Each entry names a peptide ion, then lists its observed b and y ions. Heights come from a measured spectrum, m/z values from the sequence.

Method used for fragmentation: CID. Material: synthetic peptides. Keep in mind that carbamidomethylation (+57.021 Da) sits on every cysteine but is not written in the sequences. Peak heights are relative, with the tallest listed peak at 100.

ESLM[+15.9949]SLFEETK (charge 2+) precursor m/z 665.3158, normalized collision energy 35
217.082 1 b2
248.160 12 y2
330.166 2 b3
377.203 16 y3
477.201 5 b4
500.736 13 y8^2+
506.246 51 y4
557.278 29 y9^2+
564.233 2 b5
600.794 2 y10^2+
653.314 100 y5
677.317 3 b6
766.398 19 y6
824.386 5 b7
853.430 78 y7
953.428 4 b8
1000.466 14 y8
1082.471 4 b9
1113.550 3 y9
1183.519 3 b10
1200.582 1 y10

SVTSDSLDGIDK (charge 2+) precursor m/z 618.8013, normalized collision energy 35
187.108 9 b2
262.140 11 y2
288.155 10 b3
374.198 1 y7^2+
375.187 3 b4
375.224 3 y3
432.245 11 y4
475.227 2 y9^2+
490.214 7 b5
525.751 67 y10^2+
547.272 15 y5
575.285 3 y11^2+
577.246 4 b6
660.356 7 y6
690.330 3 b7
747.388 18 y7
805.357 8 b8
862.379 17 b9
862.415 17 y8
949.447 24 y9
975.463 16 b10
1050.495 100 y10
1090.490 5 b11

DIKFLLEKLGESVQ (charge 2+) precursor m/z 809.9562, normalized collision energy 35
229.118 1 b2
246.145 5 y2
333.177 6 y3
357.213 7 b3
380.714 1 y7^2+
430.250 1 b7^2+
445.235 1 y8^2+
462.219 6 y4
494.297 1 b8^2+
504.282 36 b4
519.241 13 y5
558.319 1 y10^2+
579.350 3 b10^2+
617.366 49 b5
632.325 31 y6
643.871 12 b11^2+
687.387 16 b12^2+
695.901 86 y12^2+
730.450 54 b6
736.922 92 b13^2+
752.443 100 y13^2+
760.420 63 y7
859.492 46 b7
889.463 81 y8
987.587 34 b8
1002.547 91 y9
1100.671 57 b9
1115.631 71 y10
1157.693 27 b10
1262.699 72 y11
1286.735 44 b11
1373.767 14 b12
1390.794 2 y12
1472.836 27 b13
1503.878 1 y13

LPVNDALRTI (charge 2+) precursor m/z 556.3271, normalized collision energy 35
211.144 6 b2
233.150 4 y2
310.213 4 b3
389.251 12 y3
424.255 4 b4
440.256 7 b8^2+
451.259 4 y8^2+
490.780 22 b9^2+
499.785 100 y9^2+
502.335 11 y4
539.282 12 b5
573.372 15 y5
610.320 2 b6
688.399 13 y6
723.404 2 b7
802.442 33 y7
879.505 5 b8
901.510 20 y8
980.552 1 b9
998.563 5 y9

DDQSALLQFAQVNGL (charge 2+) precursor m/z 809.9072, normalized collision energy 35
303.166 6 y3
359.120 5 b3
402.235 7 y4
446.152 10 b4
517.189 14 b5
530.293 19 y5
601.330 23 y6
630.273 58 b6
743.357 100 b7
748.399 63 y7
871.416 53 b8
876.457 58 y8
989.541 61 y9
1018.484 34 b9
1089.521 31 b10
1102.625 22 y10
1173.663 7 y11
1217.580 21 b11
1260.695 7 y12
1316.648 27 b12
1388.753 1 y13
1430.691 3 b13
1487.713 1 b14

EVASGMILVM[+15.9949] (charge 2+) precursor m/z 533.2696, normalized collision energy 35
166.053 72 y1
229.118 10 b2
265.122 42 y2
300.155 5 b3
378.206 66 y3
387.187 14 b4
444.209 21 b5
491.290 94 y4
575.249 56 b6
622.330 8 y5
679.352 12 y6
688.333 38 b7
766.384 14 y7
801.417 27 b8
837.421 27 y8
900.486 100 b9
936.489 1 y9

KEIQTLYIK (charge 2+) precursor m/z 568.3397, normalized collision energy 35
250.147 1 b4^2+
258.145 4 b2
260.197 10 y2
300.671 1 b5^2+
357.213 1 b6^2+
371.229 7 b3
383.229 1 y6^2+
423.260 16 y3
438.745 2 b7^2+
439.771 1 y7^2+
495.287 1 b8^2+
499.287 3 b4
504.292 1 y8^2+
536.344 8 y4
600.335 3 b5
637.392 21 y5
713.419 15 b6
765.451 28 y6
876.483 33 b7
878.535 78 y7
989.567 45 b8
1007.577 100 y8

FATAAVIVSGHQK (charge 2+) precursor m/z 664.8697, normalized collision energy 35
219.113 3 b2
275.171 8 y2
320.160 5 b3
328.180 2 y6^2+
384.722 1 y7^2+
391.198 3 b4
412.230 6 y3
434.256 6 y8^2+
462.235 12 b5
469.252 33 y4
505.293 7 y10^2+
556.284 85 y5
561.303 16 b6
591.336 4 y12^2+
591.817 2 b12^2+
655.352 75 y6
674.387 7 b7
768.436 100 y7
773.456 7 b8
860.488 7 b9
867.505 65 y8
917.509 1 b10
938.542 38 y9
1009.579 11 y10
1054.568 19 b11
1110.627 9 y11
1181.664 1 y12
1182.627 8 b12

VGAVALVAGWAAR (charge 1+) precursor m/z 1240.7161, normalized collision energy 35
398.240 7 b5
503.272 18 y4
511.324 100 b6
560.294 42 y5
610.392 45 b7
631.331 49 y6
681.429 42 b8
730.399 31 y7
738.451 30 b9
843.484 38 y8
914.521 41 y9
924.530 72 b10
995.567 90 b11
1013.589 35 y10
1066.604 40 b12
1084.626 53 y11
1141.648 14 y12